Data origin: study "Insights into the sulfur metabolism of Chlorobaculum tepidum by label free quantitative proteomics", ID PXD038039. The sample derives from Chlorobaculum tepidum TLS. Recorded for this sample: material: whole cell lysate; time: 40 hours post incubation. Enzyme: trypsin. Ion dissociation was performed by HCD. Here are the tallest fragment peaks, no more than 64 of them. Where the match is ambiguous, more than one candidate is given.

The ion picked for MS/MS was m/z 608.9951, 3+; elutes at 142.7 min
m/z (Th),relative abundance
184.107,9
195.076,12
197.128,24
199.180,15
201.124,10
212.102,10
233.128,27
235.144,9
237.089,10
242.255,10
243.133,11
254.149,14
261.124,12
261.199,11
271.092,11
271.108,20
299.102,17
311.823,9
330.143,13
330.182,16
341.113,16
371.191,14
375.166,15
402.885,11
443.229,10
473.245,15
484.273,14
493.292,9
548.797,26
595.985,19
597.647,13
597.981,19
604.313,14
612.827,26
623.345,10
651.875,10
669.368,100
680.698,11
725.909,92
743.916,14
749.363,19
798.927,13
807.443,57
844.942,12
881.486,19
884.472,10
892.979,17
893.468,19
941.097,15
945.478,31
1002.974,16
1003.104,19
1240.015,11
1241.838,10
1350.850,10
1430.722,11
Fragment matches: [(371.191, "y6^2"), (484.273, "y8^2 +LI"), (548.797, "y9^2 +E"), (612.827, "y10^2 +Q"), (669.368, "y11^2 +L"), (725.909, "y12^2 +L"), (807.443, "y13^2 +Y"), (212.102, "b2 +NP"), (375.166, "b3 +Y"), (604.313, "y10-17^2"), (798.927, "y13-17^2"), (195.076, "b2-17"), (184.107, "a2")]
Peptide candidates:
1. NPYLLQELIGSEHRR [0.99]
Modified residues: none; Chemical formula: C80H129N25O24; Precursor error: -0.4 ppm; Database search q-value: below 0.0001; Protein: Oxidoreductase, FAD-binding (CT1139, Q8KDB5); Protein positions: 13-27; Measured neutral mass: 1823.963 Da